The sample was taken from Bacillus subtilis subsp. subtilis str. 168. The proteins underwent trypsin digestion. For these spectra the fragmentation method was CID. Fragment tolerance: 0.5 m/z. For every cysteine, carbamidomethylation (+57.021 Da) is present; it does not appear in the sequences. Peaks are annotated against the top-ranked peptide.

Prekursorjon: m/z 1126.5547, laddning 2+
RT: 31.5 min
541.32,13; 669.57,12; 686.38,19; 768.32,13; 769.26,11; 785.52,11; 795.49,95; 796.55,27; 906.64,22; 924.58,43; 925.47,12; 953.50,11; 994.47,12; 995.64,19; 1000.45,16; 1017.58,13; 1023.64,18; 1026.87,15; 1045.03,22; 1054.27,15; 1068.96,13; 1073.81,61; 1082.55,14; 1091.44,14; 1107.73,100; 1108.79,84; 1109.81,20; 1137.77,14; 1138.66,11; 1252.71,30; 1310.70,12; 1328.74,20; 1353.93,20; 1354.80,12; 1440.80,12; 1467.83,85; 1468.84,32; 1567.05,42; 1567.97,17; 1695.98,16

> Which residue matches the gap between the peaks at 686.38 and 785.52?
Observed difference: 99.14. Matching residue: valine (V). Residue mass: 99.07.

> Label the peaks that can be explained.
y7 at 795.49; y8 +E at 924.58; y9 +V at 1023.64; y10 +N at 1137.77; y11 +D at 1252.71; y12 +T at 1353.93; y13 +N at 1467.83; y14 +V at 1567.05; y15 +E at 1695.98; y18^2 +ELN at 1026.87; y19^2 +E at 1091.44; b6 at 686.38; b7 +V at 785.52; b9 +NT at 1000.45; b12 +DNV at 1328.74; y8-H2O at 906.64; b7-NH3 at 768.32; b12-H2O at 1310.70; b13-NH3 at 1440.80; y7 isotope at 796.55; y8 isotope at 925.47; y10 isotope at 1138.66; y12 isotope at 1354.80; y13 isotope at 1468.84; y14 isotope at 1567.97

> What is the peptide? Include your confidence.
AEELNEVNTDNVEPTTHVLK - 99%

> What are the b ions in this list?
b6, b7, b9 and b12.

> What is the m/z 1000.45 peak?
That's b9 at m/z 1000.45, in other words the first 9 residues (AEELNEVNT), charge 1+.

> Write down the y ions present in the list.
y7, y8, y9, y10, y11, y12, y13, y14, y15, y18 and y19.

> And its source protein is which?
Glutamyl-tRNA(Gln) amidotransferase subunit C (gatC, O06492), residues 39 to 58.